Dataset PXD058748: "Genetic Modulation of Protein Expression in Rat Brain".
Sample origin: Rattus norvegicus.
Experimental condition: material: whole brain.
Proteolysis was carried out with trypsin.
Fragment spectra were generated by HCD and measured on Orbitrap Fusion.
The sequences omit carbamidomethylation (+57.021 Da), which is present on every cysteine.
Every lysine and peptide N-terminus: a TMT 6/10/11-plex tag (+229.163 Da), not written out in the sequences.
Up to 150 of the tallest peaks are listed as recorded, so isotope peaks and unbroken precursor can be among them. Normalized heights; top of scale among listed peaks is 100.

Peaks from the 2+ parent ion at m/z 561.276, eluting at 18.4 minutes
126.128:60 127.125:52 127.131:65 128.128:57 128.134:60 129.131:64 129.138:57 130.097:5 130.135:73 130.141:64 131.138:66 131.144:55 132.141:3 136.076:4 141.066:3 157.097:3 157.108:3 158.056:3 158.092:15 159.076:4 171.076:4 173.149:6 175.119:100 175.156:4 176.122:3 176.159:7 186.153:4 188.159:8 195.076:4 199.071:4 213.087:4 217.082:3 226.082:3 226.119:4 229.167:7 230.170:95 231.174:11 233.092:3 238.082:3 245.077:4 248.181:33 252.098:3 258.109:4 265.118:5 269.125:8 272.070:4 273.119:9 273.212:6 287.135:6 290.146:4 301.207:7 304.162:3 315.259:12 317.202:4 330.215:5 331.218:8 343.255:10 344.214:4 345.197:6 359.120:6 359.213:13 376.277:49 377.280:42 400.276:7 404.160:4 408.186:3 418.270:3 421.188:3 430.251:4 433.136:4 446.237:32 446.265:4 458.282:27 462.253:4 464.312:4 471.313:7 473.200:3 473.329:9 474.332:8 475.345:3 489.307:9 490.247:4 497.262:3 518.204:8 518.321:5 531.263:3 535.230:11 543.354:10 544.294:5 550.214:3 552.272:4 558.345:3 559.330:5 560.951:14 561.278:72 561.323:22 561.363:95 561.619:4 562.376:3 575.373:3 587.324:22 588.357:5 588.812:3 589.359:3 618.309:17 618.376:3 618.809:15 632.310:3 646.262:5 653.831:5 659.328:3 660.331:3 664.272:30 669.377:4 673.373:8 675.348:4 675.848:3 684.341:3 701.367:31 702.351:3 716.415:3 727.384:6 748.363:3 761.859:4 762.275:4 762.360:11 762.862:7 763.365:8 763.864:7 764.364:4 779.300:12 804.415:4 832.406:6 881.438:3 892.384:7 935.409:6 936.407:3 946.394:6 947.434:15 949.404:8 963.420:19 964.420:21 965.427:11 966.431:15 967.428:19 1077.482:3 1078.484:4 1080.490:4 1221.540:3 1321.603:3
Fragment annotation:
| m/z | ion |
|---|---|
| 175.119 | y1 |
| 230.170 | tag ion |
| 130.135 | reporter ion |
| 561.278 | precursor^2 |
| 131.138 | reporter ion |
| 127.131 | reporter ion |
| 129.131 | reporter ion |
| 130.141 | reporter ion |
| 126.128 | reporter ion |
| 128.134 | reporter ion |
| 128.128 | reporter ion |
| 129.138 | reporter ion |
| 131.144 | reporter ion |
| 127.125 | reporter ion |
| 701.367 | b4 |
| 664.272 | y5 |
| 458.282 | b2 |
| 587.324 | b3 |
| 947.434 | b6 |
| 158.092 | y1-17 |
| 779.300 | y6 |
| 315.259 | a1 |
| 535.230 | y4 |
| 231.174 | tag ion iso1 |
| 343.255 | b1 |
| 273.119 | y2-17 |
| 673.373 | a4 |
| 518.204 | y4-17 |
| 832.406 | b5 |
| 359.120 | DEN internal |
| 646.262 | y5-18 |
| 559.330 | a3 |
| 552.272 | precursor-18^2 |
| 404.160 | y3-17 |
| 804.415 | a5 |
| 290.146 | y2 |
| 762.275 | y6-17 |
| 157.108 | y1-18 |
| 684.341 | b4-17 |
| 132.141 | reporter ion iso1 |
| 421.188 | y3 |
| 176.122 | y1 iso1 |
Ranked matches:
- IDENMDR (high, 99%)
Molecular formula: C42[13C]4H77N12[15N]O17S | Explained intensity: 59% | Bonds covered: 6 of 6 | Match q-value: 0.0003 | Source protein: Spectrin repeat containing nuclear envelope protein 1 (Syne1, A0ABK0LEP2) | Residues: 2173-2179 | Measured neutral mass: 1120.537 Da | Order taken from the database: none